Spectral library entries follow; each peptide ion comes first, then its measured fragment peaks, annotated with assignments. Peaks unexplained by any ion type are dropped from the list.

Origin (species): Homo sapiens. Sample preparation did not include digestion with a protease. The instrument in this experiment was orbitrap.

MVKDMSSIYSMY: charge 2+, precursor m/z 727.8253
104.054 = 64 (immonium M)
136.076 = 100 (immonium Y)
173.129 = 4 (internal-SI-CO)
182.082 = 44 (y1)
191.085 = 26 (internal-MS-CO)
201.123 = 3 (internal-SI)
203.122 = 18 (a2)
219.081 = 22 (internal-MS)
231.117 = 2 (b2)
233.093 = 7 (internal-YS-H2O)
251.104 = 4 (internal-YS)
313.122 = 22 (y2)
400.156 = 2 (y3)
474.235 = 8 (b4)
605.278 = 3 (b5)
779.345 = 17 (b7)
874.417 = 2 (b8-H2O)
892.425 = 22 (b8)
1124.510 = 5 (b10-H2O)
1142.520 = 3 (b10)
Confidence in the match: 99%

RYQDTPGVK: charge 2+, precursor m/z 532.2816
74.060 = 4 (immonium T)
84.082 = 36 (immonium K-NH3)
101.108 = 1 (immonium K)
112.088 = 1 (immonium R-NH3)
129.102 = 41 (y1-H2O)
130.087 = 35 (y1-NH3)
136.076 = 12 (immonium Y)
147.113 = 50 (y1)
155.082 = 9 (internal-PG)
228.171 = 1 (y2-H2O)
246.183 = 9 (y2)
254.151 = 4 (internal-PGV)
256.130 = 1 (internal-TPG)
303.204 = 4 (y3)
355.198 = 3 (internal-TPGV)
382.248 = 1 (y4-H2O)
400.256 = 25 (y4)
448.229 = 3 (b3)
483.297 = 2 (y5-H2O)
501.306 = 22 (y5)
523.270 = 1 (precursor-H2O(2+))
546.231 = 3 (b4-NH3)
563.258 = 61 (b4)
636.313 = 1 (a5)
646.296 = 4 (b5-H2O)
647.277 = 1 (b5-NH3)
664.305 = 38 (b5)
800.367 = 2 (b7-H2O)
801.358 = 4 (b7-NH3)
818.379 = 65 (b7)
889.453 = 42 (y8-H2O)
917.446 = 32 (b8)
1063.554 = 100 (precursor)
Confidence in the match: 99%

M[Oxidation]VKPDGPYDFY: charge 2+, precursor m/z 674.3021
120.081 = 100 (immonium F)
136.076 = 28 (immonium Y)
182.082 = 28 (y1)
219.116 = 24 (a2)
235.108 = 17 (internal-DF-CO)
247.112 = 10 (b2)
263.103 = 5 (internal-DF)
329.149 = 17 (y2)
375.206 = 4 (b3)
376.151 = 6 (internal-PYD)
433.171 = 4 (internal-DGPY)
587.284 = 7 (b5)
644.310 = 16 (b6)
741.360 = 7 (b7)
904.427 = 5 (b8)
955.457 = 34 (b9-CH4SO)
973.393 = 1 (y8)
1019.452 = 53 (b9)
1101.479 = 1 (y9)
1102.522 = 2 (b10-CH4SO)
Confidence in the match: 99%

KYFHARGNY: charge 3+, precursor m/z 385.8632
84.082 = 100 (immonium K-NH3)
87.056 = 2 (immonium N)
110.072 = 29 (immonium H)
112.087 = 2 (immonium R-NH3)
120.081 = 22 (immonium F)
136.076 = 90 (immonium Y)
182.082 = 18 (y1)
257.140 = 2 (internal-FH-CO)
275.139 = 4 (b2-NH3)
285.136 = 2 (internal-FH)
399.210 = 1 (internal-ARGN)
424.200 = 5 (y7-NH3(2+))
432.712 = 3 (y7(2+))
448.201 = 3 (internal-YFH)
479.242 = 1 (b8-NH3(2+))
509.250 = 1 (y4)
514.241 = 2 (y8(2+))
580.286 = 17 (y5)
717.348 = 17 (y6)
843.424 = 1 (b7-NH3)
847.393 = 8 (y7-NH3)
864.415 = 1 (y7)
974.487 = 1 (b8)
Confidence in the match: 99%

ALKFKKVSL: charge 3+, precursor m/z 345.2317
72.080 = 10 (immonium V)
84.081 = 35 (immonium K-NH3)
86.097 = 100 (immonium L/I)
120.082 = 7 (immonium F)
132.102 = 13 (y1)
157.134 = 36 (a2)
185.128 = 3 (b2)
187.108 = 1 (internal-VS)
201.123 = 2 (y2-H2O)
219.134 = 10 (y2)
242.187 = 5 (internal-LK)
257.198 = 2 (internal-KK)
276.171 = 9 (internal-KF)
404.267 = 5 (internal-KFK)
416.767 = 2 (y7-NH3(2+))
446.302 = 6 (y4)
481.825 = 5 (y8(2+))
503.337 = 9 (internal-FKKV)
574.391 = 5 (y5)
703.456 = 3 (y6-H2O)
721.464 = 16 (y6)
849.547 = 13 (y7)
1033.685 = 13 (precursor)
Confidence in the match: 99%